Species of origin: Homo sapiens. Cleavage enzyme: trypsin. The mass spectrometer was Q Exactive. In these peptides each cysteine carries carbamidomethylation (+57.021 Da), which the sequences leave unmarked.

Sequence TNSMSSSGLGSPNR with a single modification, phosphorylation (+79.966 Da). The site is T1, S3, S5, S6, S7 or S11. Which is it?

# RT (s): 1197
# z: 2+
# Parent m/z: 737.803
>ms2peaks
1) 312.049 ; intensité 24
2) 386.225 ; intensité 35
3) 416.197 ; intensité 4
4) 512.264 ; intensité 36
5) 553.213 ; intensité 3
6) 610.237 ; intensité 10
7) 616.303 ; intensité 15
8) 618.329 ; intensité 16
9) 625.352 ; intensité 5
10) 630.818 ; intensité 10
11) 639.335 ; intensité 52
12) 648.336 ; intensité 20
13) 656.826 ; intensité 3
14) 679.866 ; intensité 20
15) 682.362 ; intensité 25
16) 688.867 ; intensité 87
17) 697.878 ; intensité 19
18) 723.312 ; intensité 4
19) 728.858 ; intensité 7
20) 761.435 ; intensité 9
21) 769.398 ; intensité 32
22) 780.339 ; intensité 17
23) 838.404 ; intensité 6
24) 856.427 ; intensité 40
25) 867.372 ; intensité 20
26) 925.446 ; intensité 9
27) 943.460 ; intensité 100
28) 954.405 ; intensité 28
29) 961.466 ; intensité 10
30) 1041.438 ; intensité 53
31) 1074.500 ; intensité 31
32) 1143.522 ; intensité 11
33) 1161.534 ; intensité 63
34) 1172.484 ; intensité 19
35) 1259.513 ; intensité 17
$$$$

The modification is assigned to S11: TNSMSSSGLGS(+79.97)PNR. Agreement with y5 at 610.237, y6 at 723.312 and y7 at 780.339 is found for S11 but not for S7. On the basis of y5 at 610.237, y7 at 780.339 and y8 at 867.372, the site that fits is S11, not S6. Ion evidence (y7 at 780.339, y8 at 867.372 and y9 at 954.405) fits S11, not S5.

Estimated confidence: almost certain
Interpreted peaks: 512.264 -> y5-H3PO4, 553.213 -> y4, 610.237 -> y5, 682.362 -> y7-H3PO4, 723.312 -> y6, 769.398 -> y8-H3PO4, 780.339 -> y7, 856.427 -> y9-H3PO4, 867.372 -> y8, 943.460 -> y10-H3PO4, 954.405 -> y9, 1041.438 -> y10, 1074.500 -> y11-H3PO4, 1161.534 -> y12-H3PO4, 1172.484 -> y11, 1259.513 -> y12